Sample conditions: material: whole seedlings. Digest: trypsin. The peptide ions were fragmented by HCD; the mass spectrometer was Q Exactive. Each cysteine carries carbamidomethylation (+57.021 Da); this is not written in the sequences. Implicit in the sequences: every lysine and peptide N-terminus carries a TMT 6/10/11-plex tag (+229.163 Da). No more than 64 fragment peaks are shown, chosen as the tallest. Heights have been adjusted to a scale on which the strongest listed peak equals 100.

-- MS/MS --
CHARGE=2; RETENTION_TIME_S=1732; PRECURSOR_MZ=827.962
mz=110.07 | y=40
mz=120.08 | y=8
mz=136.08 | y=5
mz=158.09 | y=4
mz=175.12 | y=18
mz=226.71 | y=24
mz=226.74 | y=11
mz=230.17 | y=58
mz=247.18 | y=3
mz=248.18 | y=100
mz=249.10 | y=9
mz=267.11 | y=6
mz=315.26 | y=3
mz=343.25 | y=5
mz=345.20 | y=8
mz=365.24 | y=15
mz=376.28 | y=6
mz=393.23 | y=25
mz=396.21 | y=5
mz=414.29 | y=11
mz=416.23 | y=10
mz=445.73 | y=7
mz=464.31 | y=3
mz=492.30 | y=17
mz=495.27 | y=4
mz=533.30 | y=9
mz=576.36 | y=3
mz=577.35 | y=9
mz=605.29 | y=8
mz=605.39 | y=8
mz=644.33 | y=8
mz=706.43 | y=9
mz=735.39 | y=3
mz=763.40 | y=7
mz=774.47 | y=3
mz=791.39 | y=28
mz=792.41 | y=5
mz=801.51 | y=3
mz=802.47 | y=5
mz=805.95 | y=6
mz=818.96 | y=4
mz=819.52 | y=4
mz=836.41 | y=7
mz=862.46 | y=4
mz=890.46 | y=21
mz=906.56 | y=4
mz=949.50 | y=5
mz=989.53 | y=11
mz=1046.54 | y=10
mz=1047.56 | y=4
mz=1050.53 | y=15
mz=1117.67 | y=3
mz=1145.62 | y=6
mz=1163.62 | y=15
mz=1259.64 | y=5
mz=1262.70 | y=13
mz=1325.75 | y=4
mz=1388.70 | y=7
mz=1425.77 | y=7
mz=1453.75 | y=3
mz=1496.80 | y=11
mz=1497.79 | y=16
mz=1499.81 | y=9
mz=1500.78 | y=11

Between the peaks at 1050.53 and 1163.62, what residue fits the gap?
The match is leucine or isoleucine (L/I): gap 113.09, residue mass 113.08.

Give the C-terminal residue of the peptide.
R = arginine.

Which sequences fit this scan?
YVITLSSEGSTLR (confident, 99%)

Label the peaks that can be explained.
230.17 = whole tag, 393.23 = b1, 175.12 = y1, 492.30 = b2, 1163.62 = y11, 365.24 = a1, 1050.53 = y10, 1262.70 = y12, 533.30 = y5, 706.43 = b4, 605.39 = b3, 644.33 = y6-H2O, 836.41 = y8, 1145.62 = y11-H2O, 949.50 = y9, 136.08 = immonium Y, 818.96 = parent-H2O²⁺, 158.09 = y1-NH3, 906.56 = b6, 819.52 = b5, 464.31 = a2, 801.51 = b5-H2O

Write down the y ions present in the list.
y1, y5, y8, y9, y10, y11 and y12.

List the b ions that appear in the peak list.
b1, b2, b3, b4, b5 and b6.

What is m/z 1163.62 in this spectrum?
m/z 1163.62 represents y11, namely the last 11 residues (ITLSSEGSTLR), charge 1+.

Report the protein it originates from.
ER membrane protein complex subunit 1 (AT9943_LOCUS18901, A0A7G2FBW7), residues 647 to 659 (not unique: other genes encoding it, 3).